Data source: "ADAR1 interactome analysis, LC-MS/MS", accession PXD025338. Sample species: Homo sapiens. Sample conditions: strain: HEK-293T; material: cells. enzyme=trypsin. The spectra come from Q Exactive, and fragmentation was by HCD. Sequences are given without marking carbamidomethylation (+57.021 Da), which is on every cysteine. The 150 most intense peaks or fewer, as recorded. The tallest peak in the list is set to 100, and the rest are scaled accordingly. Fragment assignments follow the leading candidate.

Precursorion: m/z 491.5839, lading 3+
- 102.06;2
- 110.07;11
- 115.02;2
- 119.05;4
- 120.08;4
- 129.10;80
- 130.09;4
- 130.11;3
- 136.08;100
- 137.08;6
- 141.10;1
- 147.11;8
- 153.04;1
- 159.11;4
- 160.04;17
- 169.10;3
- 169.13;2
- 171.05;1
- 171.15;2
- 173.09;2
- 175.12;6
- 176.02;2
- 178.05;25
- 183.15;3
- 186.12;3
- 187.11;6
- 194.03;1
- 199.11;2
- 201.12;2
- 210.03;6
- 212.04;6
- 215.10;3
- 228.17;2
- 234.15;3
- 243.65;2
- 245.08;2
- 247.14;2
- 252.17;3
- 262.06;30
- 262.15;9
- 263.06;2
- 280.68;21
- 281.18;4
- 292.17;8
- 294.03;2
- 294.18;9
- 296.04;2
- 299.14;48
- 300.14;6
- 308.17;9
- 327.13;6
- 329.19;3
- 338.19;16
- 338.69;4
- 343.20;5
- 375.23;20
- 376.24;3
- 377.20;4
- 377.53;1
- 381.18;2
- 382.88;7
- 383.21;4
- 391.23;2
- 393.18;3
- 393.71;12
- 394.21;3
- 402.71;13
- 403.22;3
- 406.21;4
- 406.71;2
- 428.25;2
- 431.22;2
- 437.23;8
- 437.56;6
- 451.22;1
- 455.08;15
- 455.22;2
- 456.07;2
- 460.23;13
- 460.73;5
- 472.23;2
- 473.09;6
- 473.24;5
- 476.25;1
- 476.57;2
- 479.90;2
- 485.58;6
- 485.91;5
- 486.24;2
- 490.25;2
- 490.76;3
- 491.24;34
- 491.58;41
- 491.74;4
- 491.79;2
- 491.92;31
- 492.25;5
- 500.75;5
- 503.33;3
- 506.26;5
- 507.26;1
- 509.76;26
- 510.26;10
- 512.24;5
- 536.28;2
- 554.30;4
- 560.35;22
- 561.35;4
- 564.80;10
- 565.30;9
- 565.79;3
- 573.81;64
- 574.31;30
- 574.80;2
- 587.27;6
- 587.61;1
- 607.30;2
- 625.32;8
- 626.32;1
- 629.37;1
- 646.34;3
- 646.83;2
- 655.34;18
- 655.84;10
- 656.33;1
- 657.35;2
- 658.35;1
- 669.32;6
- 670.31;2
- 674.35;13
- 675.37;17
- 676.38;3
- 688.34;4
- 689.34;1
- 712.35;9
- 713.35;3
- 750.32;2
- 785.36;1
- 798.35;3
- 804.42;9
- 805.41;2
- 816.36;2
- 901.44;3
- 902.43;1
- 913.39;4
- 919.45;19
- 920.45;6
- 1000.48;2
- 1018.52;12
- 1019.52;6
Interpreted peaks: 175.12: y1; 262.15: y2; 375.23: y3; 503.33: y4; 252.17: y4++; 560.35: y5; 280.68: y5++; 675.37: y6; 338.19: y6++; 804.42: y7; 402.71: y7++; 919.45: y8; 460.23: y8++; 1018.52: y9; 509.76: y9++; 573.81: y10++; 382.88: y10+++; 655.34: y11++; 437.23: y11+++; 327.13: b2; 554.30: b4; 669.32: b5; 913.39: b7; 243.65: y4-NH3++; 329.19: y6-H2O++; 393.71: y7-H2O++; 901.44: y8-H2O; 902.43: y8-NH3; 451.22: y8-H2O++; 500.75: y9-H2O++; 564.80: y10-H2O++; 646.34: y11-H2O++; 646.83: y11-NH3++; 299.14: a2; 485.58: p-H2O+++; 491.58: p+++; 186.12: internal GK; 187.11: internal VD-CO; 201.12: internal IS; 215.10: internal VD; 228.17: internal KV; 245.08: internal DE; 292.17: internal YK; 343.20: internal KVD; 506.26: internal YKVD; 102.06: imm. E; 136.08: imm. Y; 137.08: imm. Y iso1; 281.18: y5++ iso1; 300.14: a2 iso1; 338.69: y6++ iso1; 376.24: y3 iso1; 383.21: y10+++ iso1; 394.21: y7-H2O++ iso1; 403.22: y7++ iso1; 437.56: y11+++ iso1; 460.73: y8++ iso1; 491.92: p+++ iso1; 492.25: p+++ iso2; 507.26: internal YKVD iso1; 510.26: y9++ iso1; 561.35: y5 iso1; 565.30: y10-H2O++ iso1; 574.31: y10++ iso1; 655.84: y11++ iso1; 676.38: y6 iso1; 920.45: y8 iso1; 1019.52: y9 iso1
First choice: YYKVDEN(+0.98)GKISR
Estimated confidence: confident, 99%
PTMs: deamidation on N7
Chemical formula: C65H101N17O22
Theoretical neutral mass: 1471.7307 Da
Precursor error: -0.6 ppm
Share of listed intensity explained: 63%
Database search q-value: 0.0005
Species: Homo sapiens
Neutral mass: 1471.730 Da